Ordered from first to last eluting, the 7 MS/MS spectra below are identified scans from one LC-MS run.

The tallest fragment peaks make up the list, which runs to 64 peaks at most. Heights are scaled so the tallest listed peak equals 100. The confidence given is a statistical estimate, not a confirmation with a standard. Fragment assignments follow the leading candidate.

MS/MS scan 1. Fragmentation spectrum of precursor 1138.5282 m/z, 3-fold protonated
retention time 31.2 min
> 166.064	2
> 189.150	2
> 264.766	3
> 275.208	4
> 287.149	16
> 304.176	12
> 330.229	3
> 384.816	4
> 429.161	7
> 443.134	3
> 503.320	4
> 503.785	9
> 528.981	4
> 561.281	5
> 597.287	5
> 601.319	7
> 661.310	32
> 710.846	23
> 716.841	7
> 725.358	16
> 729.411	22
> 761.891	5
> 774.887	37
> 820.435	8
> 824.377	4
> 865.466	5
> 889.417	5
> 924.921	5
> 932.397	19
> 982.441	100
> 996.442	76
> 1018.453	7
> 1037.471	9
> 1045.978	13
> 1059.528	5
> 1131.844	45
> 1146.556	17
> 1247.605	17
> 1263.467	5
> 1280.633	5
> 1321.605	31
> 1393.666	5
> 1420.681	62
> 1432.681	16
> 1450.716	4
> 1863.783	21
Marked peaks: y2 +KK at 275.208, y4 +VE at 503.320, y6 +PE at 729.411, y9 +SNE at 1059.528, y10 +S at 1146.556, y11 +T at 1247.605, y13 +GQ at 1432.681, y13++ at 716.841, y18++ at 996.442, y19++ +V at 1045.978, b2 +FR at 304.176, b7 at 820.435, b12 at 1321.605, b12++ at 661.310, b13 +V at 1420.681, b13++ at 710.846, b17++ at 924.921, y19-NH3++ at 1037.471, b2-NH3 at 287.149, p-H2O+++ at 1131.844, internal PESD at 429.161
Leading candidate: FRPPPPQGDEAEVPESDMGQTSSNEPEVEKK with an M+2 precursor
Reliability: high, 90%
Runners-up: -
Calculated monoisotopic mass: 3410.5572 Da; Observed mass: 3412.563 Da (M+2 peak)

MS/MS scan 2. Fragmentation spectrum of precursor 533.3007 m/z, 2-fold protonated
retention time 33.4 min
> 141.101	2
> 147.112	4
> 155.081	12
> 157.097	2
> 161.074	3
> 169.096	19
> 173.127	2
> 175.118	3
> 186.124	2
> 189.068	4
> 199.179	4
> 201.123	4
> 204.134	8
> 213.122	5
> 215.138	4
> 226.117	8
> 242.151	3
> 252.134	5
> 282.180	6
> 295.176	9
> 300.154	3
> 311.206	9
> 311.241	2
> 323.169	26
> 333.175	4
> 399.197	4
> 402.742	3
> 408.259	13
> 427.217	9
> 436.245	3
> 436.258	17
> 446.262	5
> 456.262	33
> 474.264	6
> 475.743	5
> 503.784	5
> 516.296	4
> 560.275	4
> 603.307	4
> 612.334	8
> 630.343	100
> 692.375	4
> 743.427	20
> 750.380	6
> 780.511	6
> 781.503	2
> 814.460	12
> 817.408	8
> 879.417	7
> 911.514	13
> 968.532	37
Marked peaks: y1 +K at 147.112, y2 +G at 204.134, y3 +E at 333.175, y4 +L at 446.262, y6 +PS at 630.343, y7 +I at 743.427, y8 +A at 814.460, y9 +P at 911.514, y9++ at 456.262, y10 +G at 968.532, b2 +PG at 155.081, b3 +P at 252.134, b4 +A at 323.169, b5 +I at 436.258, y2-H2O at 186.124, y6-H2O at 612.334, a4 at 295.176, a5 at 408.259, internal PA-CO at 141.101, internal PA at 169.096, internal SL-CO at 173.127, internal SL at 201.123, internal GPA at 226.117, internal PAI at 282.180, internal LEG at 300.154, internal PSLE at 427.217
Leading candidate: PGPAIPSLEGK
Reliability: very high, 99%
Runners-up: -
Calculated monoisotopic mass: 1064.5866 Da; Error: +0.2 ppm; Observed mass: 1064.587 Da

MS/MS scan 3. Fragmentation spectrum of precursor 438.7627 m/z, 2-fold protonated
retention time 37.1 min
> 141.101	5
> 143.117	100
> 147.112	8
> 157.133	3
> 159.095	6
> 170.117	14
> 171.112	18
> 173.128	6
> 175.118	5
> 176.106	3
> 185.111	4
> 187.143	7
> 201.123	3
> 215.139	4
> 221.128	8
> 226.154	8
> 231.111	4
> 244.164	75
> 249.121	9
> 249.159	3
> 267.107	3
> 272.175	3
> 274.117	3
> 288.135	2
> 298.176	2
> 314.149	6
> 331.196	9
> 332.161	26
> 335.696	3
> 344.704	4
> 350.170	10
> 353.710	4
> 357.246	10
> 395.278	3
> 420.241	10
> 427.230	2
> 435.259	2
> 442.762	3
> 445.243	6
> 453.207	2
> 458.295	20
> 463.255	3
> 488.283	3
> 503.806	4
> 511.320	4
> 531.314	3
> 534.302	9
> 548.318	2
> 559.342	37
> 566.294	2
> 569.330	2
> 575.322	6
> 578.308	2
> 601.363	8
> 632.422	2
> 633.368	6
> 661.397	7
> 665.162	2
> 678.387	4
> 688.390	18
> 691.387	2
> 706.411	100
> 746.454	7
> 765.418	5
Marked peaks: y1 +K at 147.112, y2 +P at 244.164, y3 +L at 357.246, y4 +T at 458.295, y5 +T at 559.342, y6 +F at 706.411, y6++ at 353.710, b2 +GI at 171.112, y2-H2O at 226.154, y6-H2O++ at 344.704, a2 at 143.117, internal TL-CO at 187.143, internal TL at 215.139, internal FT-CO at 221.128, internal FT-H2O at 231.111, internal FT at 249.121, internal FTT-H2O at 332.161, internal FTT at 350.170, internal IFTT at 463.255
Leading candidate: GIFTTLPK
Reliability: very high, 99%
Runners-up: -
Calculated monoisotopic mass: 875.5117 Da; Error: -0.9 ppm; Observed mass: 875.511 Da

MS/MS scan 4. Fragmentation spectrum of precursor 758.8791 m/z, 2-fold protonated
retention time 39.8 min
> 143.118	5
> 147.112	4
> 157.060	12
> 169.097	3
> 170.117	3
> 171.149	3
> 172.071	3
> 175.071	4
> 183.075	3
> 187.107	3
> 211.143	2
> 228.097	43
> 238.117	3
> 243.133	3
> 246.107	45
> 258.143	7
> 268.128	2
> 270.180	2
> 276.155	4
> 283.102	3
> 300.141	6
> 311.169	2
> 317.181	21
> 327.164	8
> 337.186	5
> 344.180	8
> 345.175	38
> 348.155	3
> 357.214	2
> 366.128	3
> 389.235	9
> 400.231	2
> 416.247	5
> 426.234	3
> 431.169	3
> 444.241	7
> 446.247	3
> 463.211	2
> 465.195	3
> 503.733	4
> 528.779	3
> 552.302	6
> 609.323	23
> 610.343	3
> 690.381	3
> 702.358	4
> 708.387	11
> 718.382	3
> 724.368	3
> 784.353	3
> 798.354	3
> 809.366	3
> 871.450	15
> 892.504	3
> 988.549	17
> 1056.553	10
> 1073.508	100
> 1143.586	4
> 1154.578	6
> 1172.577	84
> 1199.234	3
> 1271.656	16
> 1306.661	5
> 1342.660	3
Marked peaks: y1 +K at 147.112, y2 +E at 276.155, y3 +L at 389.235, y4 +Y at 552.302, y5 +G at 609.323, y6 +V at 708.387, y7 +Y at 871.450, y9 +SD at 1073.508, y10 +V at 1172.577, y11 +V at 1271.656, y12 +A at 1342.660, b2 +SS at 175.071, b3 +A at 246.107, b4 +V at 345.175, b5 +V at 444.241, b8 +SDY at 809.366, y2-H2O at 258.143, y6-H2O at 690.381, y10-H2O at 1154.578, b2-H2O at 157.060, b3-H2O at 228.097, b4-H2O at 327.164, b5-H2O at 426.234, a4 at 317.181, a5 at 416.247, internal VS-H2O at 169.097, internal VS at 187.107, internal LE at 243.133, internal AVV at 270.180, internal SAVV at 357.214, internal SDY at 366.128, internal VSDY at 465.195
Leading candidate: SSAVVSDYVGYLEK
Reliability: very high, 99%
Runners-up: -
Calculated monoisotopic mass: 1515.7457 Da; Error: -1.3 ppm; Observed mass: 1515.744 Da; Peptide ends: one end was not made by the enzyme

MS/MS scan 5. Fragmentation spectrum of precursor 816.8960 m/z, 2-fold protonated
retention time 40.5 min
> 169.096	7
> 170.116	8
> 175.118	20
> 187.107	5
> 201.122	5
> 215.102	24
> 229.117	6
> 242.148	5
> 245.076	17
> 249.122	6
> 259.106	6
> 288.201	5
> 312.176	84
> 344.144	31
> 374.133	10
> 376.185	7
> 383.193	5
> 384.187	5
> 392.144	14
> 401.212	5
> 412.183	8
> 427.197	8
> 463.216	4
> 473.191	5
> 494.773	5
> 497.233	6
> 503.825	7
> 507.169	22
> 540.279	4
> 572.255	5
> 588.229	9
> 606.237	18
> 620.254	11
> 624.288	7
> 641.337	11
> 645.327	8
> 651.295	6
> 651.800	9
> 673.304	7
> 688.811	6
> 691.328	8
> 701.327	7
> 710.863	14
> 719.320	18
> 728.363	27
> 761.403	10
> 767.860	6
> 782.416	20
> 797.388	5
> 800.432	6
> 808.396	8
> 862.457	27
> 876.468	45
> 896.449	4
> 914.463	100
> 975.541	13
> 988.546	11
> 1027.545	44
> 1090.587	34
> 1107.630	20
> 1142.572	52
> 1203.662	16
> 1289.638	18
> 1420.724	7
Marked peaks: y1 +R at 175.118, y2 +H at 312.176, y3 +D at 427.197, y4 +I at 540.279, y5 +T at 641.337, y6 +S at 728.363, y8 +VS at 914.463, y9 +L at 1027.545, y10 +N[Deamidated] at 1142.572, y11 +F at 1289.638, y11++ at 645.327, b2 +VD at 215.102, b3 +E at 344.144, b5 +FN[Deamidated] at 606.237, b6 +L at 719.320, y7-H2O at 797.388, y8-H2O at 896.449, y12-NH3++ at 701.327, b5-H2O at 588.229, a2 at 187.107, a6 at 691.328, internal N[Deamidated]L-CO at 201.122, internal N[Deamidated]L at 229.117, internal DE at 245.076, internal DEF-H2O at 374.133, internal FN[Deamidated]L at 376.185, internal DEF at 392.144, internal DEFN[Deamidated] at 507.169
Leading candidate: VDEFN[Deamidated]LVSSTIDHR
Reliability: very high, 99%
Runners-up: -
Calculated monoisotopic mass: 1631.7791 Da; Error: -1.0 ppm; Observed mass: 1631.777 Da

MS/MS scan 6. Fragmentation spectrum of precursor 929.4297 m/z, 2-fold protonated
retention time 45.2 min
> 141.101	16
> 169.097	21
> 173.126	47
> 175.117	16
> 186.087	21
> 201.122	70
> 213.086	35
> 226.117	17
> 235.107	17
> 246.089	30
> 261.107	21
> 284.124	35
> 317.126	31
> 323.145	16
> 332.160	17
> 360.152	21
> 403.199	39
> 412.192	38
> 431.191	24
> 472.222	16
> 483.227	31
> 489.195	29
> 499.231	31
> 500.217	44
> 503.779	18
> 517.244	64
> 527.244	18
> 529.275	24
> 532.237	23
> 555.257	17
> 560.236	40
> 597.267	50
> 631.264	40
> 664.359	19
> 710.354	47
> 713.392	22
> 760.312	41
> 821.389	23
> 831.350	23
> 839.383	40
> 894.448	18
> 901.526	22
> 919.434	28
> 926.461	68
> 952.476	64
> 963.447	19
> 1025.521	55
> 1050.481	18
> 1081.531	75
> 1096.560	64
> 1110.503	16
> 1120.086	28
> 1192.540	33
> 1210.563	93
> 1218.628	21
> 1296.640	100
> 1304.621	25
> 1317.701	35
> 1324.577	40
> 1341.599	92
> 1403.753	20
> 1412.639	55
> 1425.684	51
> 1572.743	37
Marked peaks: y4 at 412.192, y5 +A at 483.227, y6 +N at 597.267, y7 +L at 710.354, y8 +E at 839.383, y9 +L at 952.476, y10 +E at 1081.531, y11 +E at 1210.563, y12 +M at 1341.599, y13 +A at 1412.639, b2 +SL at 201.122, b3 +M at 332.160, b5 +NA at 517.244, y8-H2O at 821.389, y11-H2O at 1192.540, y12-NH3 at 1324.577, b5-H2O at 499.231, b5-NH3 at 500.217, b6-NH3 at 631.264, a2 at 173.126, internal NA at 186.087, internal MN at 246.089, internal MNA at 317.126, internal NAH at 323.145
Leading candidate: SLMNAMEELELNAHNAA
Reliability: very high, 99%
Runners-up: -
Calculated monoisotopic mass: 1856.8397 Da; Error: +2.8 ppm; Observed mass: 1856.845 Da; Peptide ends: one end was not made by the enzyme

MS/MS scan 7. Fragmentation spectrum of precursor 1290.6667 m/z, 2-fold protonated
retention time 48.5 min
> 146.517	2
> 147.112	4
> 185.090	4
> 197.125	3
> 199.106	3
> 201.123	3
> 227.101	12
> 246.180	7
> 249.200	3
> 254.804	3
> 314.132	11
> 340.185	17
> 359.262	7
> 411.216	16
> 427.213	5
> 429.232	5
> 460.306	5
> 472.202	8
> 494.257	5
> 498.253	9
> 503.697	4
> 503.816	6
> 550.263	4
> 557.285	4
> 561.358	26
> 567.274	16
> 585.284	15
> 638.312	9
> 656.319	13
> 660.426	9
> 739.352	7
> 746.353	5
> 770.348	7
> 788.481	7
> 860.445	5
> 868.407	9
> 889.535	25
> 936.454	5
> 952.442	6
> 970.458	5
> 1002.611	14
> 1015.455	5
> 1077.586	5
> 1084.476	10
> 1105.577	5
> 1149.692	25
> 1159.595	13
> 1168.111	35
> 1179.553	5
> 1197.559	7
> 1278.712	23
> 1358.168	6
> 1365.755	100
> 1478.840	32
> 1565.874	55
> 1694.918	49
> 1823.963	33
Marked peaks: y1 +K at 147.112, y2 +V at 246.180, y3 +L at 359.262, y4 +T at 460.306, y5 +T at 561.358, y6 +V at 660.426, y7 +Q at 788.481, y8 +T at 889.535, y9 +L at 1002.611, y10 +F at 1149.692, y11 +E at 1278.712, y12 +S at 1365.755, y13 +I at 1478.840, y14 +S at 1565.874, y15 +E at 1694.918, y16 +E at 1823.963, y21++ at 1168.111, b5 at 472.202, b6 +L at 585.284, b7 +A at 656.319, b10 +TEE at 1015.455, y21-NH3++ at 1159.595, b6-H2O at 567.274, b7-H2O at 638.312, b8-H2O at 739.352, b9-H2O at 868.407, b11-H2O at 1084.476, b12-H2O at 1197.559, internal SP at 185.090, internal PE-CO at 199.106, internal SI at 201.123, internal PE at 227.101, internal SPE at 314.132, internal PEL at 340.185, internal SPEL at 427.213
Leading candidate: ASSPELATEESISEFLTQVTTLVK
Reliability: very high, 99%
Runners-up: -
Calculated monoisotopic mass: 2579.3218 Da; Error: -1.1 ppm; Observed mass: 2579.319 Da; Peptide ends: one end was not made by the enzyme

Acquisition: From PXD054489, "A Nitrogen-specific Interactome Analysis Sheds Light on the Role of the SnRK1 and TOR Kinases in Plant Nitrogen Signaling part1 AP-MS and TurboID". organism=Arabidopsis thaliana. The study maps nitrogen-dependent interactomes of the SnRK1 and TOR kinase complexes in Arabidopsis PSB-D cell suspension cultures. Bait fusions were analysed by GSrhino affinity purification or TurboID proximity labeling, in triplicate, under 48 h nitrogen starvation or after 1 mM KNO3 repletion (15 min or 1 h), with wild-type or GFP-TurboID negative controls. Digestion protease: trypsin. Spectrometer: Q Exactive.